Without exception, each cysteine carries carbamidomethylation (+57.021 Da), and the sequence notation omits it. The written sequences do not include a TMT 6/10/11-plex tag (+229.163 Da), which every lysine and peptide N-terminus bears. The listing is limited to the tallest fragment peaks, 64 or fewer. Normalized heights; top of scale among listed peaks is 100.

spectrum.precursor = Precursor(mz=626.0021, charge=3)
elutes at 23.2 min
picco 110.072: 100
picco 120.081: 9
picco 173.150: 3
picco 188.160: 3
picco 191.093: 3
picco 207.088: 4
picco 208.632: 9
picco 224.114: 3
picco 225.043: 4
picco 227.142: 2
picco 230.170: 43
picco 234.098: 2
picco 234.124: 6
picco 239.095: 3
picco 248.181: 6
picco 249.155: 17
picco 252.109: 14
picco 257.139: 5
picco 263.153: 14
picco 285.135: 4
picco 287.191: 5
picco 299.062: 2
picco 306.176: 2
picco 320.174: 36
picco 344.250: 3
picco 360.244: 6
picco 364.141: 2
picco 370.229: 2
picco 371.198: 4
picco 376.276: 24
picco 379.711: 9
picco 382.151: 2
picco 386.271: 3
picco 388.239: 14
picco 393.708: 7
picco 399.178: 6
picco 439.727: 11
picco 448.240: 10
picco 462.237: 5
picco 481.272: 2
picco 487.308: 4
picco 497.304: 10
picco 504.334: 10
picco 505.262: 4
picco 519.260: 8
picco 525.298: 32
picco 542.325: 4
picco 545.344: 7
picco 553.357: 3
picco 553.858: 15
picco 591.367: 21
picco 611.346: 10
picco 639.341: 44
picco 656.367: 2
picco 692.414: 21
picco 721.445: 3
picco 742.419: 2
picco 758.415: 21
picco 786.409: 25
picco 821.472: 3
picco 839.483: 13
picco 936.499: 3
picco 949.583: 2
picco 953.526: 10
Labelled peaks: 376.276 y1 +K, 504.334 y2 +Q, 591.367 y3 +S, 692.414 y4 +T, 839.483 y5 +F, 953.526 y6 +N, 287.191 b1 +G, 388.239 b2 +T, 525.298 b3 +H, 263.153 b3^2+, 639.341 b4 +N, 320.174 b4^2+, 786.409 b5 +F, 393.708 b5^2+, 462.237 b6^2+ +H, 519.260 b7^2+ +N, 487.308 y2-NH3, 821.472 y5-H2O, 936.499 y6-NH3, 370.229 b2-H2O, 360.244 a2, 497.304 a3, 611.346 a4, 758.415 a5, 224.114 internal HN-CO, 252.109 internal HN, 257.139 internal FH-CO, 285.135 internal FH, 399.178 internal HNF, 110.072 H immonium, 120.081 F immonium, 230.170 intact tag
Interpretation: GTHNFHNFTSQK, probability 0.99
Modified residues: only the fixed ones; Monoisotopic mass: 1874.9793 Da; Share of listed intensity explained: 77%; Protein: Pseudouridylate synthase 1 homolog (PUS1, Q9Y606); Position in protein: 241-252

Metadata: The sample under study is from Homo sapiens. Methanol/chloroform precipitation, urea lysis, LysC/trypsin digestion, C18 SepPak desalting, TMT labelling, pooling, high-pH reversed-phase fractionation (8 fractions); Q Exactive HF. Experimental condition: run type: fraction series; material: cells; fraction: 8. Digestion enzyme: trypsin. Spectra were recorded on Q Exactive HF using HCD fragmentation.